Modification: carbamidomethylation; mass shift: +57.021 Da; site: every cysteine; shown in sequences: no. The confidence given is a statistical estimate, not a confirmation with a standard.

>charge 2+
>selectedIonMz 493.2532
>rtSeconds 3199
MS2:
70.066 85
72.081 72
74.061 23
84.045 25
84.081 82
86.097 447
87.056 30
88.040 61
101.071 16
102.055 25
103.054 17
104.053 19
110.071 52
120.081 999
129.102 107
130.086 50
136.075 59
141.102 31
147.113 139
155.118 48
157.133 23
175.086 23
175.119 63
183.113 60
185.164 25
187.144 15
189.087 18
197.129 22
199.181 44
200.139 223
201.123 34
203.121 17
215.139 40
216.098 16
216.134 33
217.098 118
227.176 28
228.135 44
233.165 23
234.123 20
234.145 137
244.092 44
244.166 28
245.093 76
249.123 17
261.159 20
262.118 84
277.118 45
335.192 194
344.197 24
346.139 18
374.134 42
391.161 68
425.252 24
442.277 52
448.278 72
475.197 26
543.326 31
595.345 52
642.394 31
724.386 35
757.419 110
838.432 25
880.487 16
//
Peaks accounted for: 74.061 is immonium T; 84.045 is immonium E-H2O; 84.081 is immonium K-NH3; 86.097 is immonium L/I; 87.056 is immonium N; 102.055 is immonium E; 120.081 is immonium F; 129.102 is y1-H2O+; 130.086 is y1-NH3+; 147.113 is y1+; 187.144 is int. IT-CO; 189.087 is int. TS; 197.129 is int. IT-H2O; 215.139 is int. IT; 216.098 is int. NE-CO; 216.134 is y2-H2O+; 233.165 is int. FI-CO; 234.123 is a2+; 234.145 is y2+; 244.092 is int. NE; 245.093 is b2-NH3+; 249.123 is int. EF-CO; 261.159 is int. FI; 262.118 is b2+; 277.118 is int. EF; 335.192 is y3+; 374.134 is b3-NH3+; 391.161 is b3+; 448.278 is y4+; 595.345 is y5+; 724.386 is y6+; 838.432 is y7+
Possible peptides:
#1 FNEFITSK (prob. 99%)
Mods: none; Chemical formula: C46H68N10O14; Error: +0.2 ppm; Matched intensity: 67%

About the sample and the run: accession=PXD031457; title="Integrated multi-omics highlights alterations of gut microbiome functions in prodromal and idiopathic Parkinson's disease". Sample details: organism: human gut metagenome; material: feces. Proteins were proteolysed with trypsin. Tandem mass spectra were obtained on Q Exactive HF.